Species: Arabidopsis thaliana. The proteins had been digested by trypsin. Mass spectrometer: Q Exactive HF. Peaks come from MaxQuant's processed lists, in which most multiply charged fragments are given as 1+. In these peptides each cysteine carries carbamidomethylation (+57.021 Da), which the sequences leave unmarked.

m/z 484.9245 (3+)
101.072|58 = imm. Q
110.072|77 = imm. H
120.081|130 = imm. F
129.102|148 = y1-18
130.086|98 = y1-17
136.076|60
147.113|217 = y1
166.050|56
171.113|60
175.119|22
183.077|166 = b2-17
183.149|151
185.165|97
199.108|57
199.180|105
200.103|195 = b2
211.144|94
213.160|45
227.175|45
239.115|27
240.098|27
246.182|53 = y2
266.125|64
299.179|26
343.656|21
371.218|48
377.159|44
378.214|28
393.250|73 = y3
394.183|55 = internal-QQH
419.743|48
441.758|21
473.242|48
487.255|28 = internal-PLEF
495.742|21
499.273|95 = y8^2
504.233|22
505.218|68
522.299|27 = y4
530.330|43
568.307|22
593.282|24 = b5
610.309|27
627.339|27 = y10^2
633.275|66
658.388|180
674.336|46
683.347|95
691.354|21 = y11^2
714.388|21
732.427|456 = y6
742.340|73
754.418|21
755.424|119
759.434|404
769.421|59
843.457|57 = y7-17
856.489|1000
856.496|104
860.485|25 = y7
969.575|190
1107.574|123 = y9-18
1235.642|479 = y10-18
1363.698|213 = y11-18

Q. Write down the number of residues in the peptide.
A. 12 residues.

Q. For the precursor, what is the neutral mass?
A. Multiplying (m/z − 1.00728) by 3 gives a neutral mass of 1451.752 Da.

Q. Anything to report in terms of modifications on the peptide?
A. No.

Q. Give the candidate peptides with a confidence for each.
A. AQQQHQPLEFVK
Certainty: confident, 99%

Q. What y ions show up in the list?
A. y1, y2, y3, y4, y6, y7, y8, y10 and y11.

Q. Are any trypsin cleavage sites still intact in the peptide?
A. None present.

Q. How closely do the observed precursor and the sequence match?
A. The calculated m/z is 484.9246, so the error is -0.3 ppm.